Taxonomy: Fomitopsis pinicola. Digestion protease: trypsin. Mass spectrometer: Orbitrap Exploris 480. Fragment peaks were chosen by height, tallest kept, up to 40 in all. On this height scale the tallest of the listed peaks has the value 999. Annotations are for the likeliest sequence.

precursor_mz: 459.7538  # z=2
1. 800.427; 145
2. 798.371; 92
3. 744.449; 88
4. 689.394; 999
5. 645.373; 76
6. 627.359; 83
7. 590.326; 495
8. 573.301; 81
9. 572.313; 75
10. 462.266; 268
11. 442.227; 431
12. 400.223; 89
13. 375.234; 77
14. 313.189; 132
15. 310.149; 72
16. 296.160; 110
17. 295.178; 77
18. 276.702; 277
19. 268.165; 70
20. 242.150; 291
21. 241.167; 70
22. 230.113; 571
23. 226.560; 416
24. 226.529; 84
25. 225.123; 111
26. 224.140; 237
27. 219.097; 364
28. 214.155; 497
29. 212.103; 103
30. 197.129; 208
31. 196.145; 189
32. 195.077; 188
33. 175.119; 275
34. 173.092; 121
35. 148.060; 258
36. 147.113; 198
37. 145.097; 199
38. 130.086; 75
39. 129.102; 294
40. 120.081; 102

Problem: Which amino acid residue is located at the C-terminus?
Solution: Arginine (R)

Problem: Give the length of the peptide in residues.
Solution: The peptide has 8 residues.

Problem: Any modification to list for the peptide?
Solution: No modification to report.

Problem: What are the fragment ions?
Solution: 175.119 (y1), 212.103 (b2-18), 230.113 (b2), 375.234 (y3), 400.223 (y7-18^2+), 462.266 (y4), 572.313 (y5-18), 573.301 (y5-17), 590.326 (y5), 689.394 (y6), 800.427 (y7-17)

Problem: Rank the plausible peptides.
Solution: TQVQSSLR
Confidence in the match: 0.99